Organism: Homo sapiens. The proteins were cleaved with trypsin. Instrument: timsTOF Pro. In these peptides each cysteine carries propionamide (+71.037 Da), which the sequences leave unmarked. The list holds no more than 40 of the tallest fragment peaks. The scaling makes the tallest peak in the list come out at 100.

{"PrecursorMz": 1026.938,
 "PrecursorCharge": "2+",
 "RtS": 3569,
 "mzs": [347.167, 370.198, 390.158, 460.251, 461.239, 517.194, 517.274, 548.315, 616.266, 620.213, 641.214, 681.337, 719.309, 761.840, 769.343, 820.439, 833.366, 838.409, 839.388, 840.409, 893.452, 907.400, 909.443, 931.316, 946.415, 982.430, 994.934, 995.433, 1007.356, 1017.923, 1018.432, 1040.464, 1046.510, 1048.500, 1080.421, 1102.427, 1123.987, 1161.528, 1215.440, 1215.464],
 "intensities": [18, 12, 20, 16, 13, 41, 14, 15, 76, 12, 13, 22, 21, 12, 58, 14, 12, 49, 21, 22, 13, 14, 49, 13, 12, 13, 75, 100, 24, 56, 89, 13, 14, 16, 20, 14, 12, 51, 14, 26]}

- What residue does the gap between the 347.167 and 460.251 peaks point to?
  They sit 113.084 apart, and that matches leucine or isoleucine (L/I) (residue mass 113.084).

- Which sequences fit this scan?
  {"[-17.0265]-QEFEVM[+15.9949]EDHAGTYGLGDR": "99%"}

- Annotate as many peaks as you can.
  347.167 y3 +GDR; 460.251 y4 +L; 517.274 y5 +G; 838.409 y8 +GTY; 909.443 y9 +A; 1046.510 y10 +H; 1161.528 y11 +D; 719.309 y13^2+ +M[+15.9949]E; 833.366 y15^2+ +EV; 517.194 b4; 616.266 b5 +V; 1007.356 b8 +M[+15.9949]ED; 1215.464 b10 +HA; 994.934 precursor-CH4SO^2+; 1017.923 precursor-H2O^2+; 1018.432 precursor-NH3^2+; 995.433 precursor-CH4SO^2+ 13C

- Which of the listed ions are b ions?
  b4, b5, b8 and b10.